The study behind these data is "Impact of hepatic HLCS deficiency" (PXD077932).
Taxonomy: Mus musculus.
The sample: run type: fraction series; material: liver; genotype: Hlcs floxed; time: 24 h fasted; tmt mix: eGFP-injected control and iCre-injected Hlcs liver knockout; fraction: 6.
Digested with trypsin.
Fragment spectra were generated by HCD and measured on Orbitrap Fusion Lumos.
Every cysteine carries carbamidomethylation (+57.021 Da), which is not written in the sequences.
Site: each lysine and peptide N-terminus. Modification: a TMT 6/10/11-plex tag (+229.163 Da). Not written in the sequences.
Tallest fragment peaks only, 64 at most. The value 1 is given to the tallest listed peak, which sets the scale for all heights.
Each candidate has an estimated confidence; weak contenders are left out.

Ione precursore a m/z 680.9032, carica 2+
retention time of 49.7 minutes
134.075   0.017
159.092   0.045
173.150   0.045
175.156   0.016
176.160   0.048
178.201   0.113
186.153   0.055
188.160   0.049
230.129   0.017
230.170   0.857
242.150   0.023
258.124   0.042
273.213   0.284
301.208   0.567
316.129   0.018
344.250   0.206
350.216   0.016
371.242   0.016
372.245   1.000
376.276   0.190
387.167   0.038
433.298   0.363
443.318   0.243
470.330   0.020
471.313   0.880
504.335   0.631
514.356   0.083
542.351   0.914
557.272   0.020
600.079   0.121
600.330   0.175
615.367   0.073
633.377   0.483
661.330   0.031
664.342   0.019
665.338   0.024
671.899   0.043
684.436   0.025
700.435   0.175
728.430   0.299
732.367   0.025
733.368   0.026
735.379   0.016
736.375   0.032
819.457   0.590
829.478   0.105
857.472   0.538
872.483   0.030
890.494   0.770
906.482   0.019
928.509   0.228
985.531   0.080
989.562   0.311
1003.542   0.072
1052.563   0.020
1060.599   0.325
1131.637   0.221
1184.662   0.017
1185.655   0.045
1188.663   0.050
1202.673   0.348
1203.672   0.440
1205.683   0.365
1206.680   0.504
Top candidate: AAVAWEAGK
Estimated confidence: 90%
Chemical formula: C57[13C]8H103N13[15N]2O16
Mass error: +0.2 ppm
Residues whose order the peaks leave open: none
Assigned peaks: y1 +K (376.28) | y2 +G (433.30) | y3 +A (504.34) | y4 +E (633.38) | y5 +W (819.46) | y6 +A (890.49) | y7 +V (989.56) | y8 +A (1060.60) | b1 +A (301.21) | b2 +A (372.25) | b3 +V (471.31) | b4 +A (542.35) | b5 +W (728.43) | b6 +E (857.47) | b7 +A (928.51) | b8 +G (985.53) | y4-H2O (615.37) | y6-H2O (872.48) | a1 (273.21) | a2 (344.25) | a3 (443.32) | a4 (514.36) | a5 (700.44) | a6 (829.48) | parent-H2O^2+ (671.90) | int. AW-CO (230.13) | int. AVA (242.15) | int. AW (258.12) | int. WE (316.13) | int. AWE (387.17) | imm W (159.09) | cleaved tag (230.17)